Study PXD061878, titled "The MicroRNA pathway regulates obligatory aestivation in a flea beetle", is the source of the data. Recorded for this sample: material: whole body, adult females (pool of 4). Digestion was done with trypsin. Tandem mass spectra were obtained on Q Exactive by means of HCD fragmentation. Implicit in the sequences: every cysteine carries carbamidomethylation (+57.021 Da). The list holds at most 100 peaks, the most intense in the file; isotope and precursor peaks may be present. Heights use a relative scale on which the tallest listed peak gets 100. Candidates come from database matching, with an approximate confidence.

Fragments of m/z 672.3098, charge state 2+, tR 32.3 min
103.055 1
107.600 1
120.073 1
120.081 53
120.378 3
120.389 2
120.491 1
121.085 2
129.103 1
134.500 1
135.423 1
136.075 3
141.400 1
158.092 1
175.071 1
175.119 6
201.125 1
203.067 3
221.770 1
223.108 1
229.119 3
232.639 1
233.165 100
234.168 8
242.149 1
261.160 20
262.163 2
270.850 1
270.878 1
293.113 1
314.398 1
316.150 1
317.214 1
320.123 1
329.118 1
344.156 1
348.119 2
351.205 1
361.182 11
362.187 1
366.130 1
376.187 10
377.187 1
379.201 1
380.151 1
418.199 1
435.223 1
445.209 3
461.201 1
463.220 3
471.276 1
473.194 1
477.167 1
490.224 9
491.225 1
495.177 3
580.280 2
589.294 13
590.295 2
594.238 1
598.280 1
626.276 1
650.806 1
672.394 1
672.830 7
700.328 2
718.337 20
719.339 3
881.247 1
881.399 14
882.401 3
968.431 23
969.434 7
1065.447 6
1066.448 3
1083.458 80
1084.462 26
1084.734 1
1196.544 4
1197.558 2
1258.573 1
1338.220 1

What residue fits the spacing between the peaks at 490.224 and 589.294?
The match is valine (V): gap 99.070, residue mass 99.068.

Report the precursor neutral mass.
Evaluating 2 × (m/z − 1.00728) gives 1342.605 Da.

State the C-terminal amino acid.
R, that is, arginine.

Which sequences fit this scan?
FIDSYEVEGER, 99%

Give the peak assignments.
imm F at 120.081; imm Y at 136.075; y(1)-NH3 at 158.092; int(DS-CO) at 175.071; y(1) at 175.119; int(ID-CO) at 201.125; int(DS) at 203.067; int(ID) at 229.119; a(2) at 233.165; a(2) iso1 at 234.168; b(2) at 261.160; b(2) iso1 at 262.163; int(YE) at 293.113; int(IDS) at 316.150; y(3)-NH3 at 344.156; int(DSY-H2O) at 348.119; y(3) at 361.182; y(3) iso1 at 362.187; int(DSY) at 366.130; b(3) at 376.187; b(3) iso1 at 377.187; a(4) at 435.223; b(4)-H2O at 445.209; b(4) at 463.220; y(4)-NH3 at 473.194; y(4) at 490.224; y(4) iso1 at 491.225; y(5) at 589.294; y(5) iso1 at 590.295; b(5) at 626.276; y(6)-H2O at 700.328; y(6) at 718.337; y(6) iso1 at 719.339; y(7) at 881.399; y(7) iso1 at 882.401; y(8) at 968.431; y(8) iso1 at 969.434; y(9)-H2O at 1065.447; y(9)-H2O iso1 at 1066.448; y(9) at 1083.458; y(9) iso1 at 1084.462; y(10) at 1196.544; y(10) iso1 at 1197.558

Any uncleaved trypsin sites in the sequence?
The peptide contains none.

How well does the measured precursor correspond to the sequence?
Against the calculated m/z of 672.3093, the error is +0.7 ppm.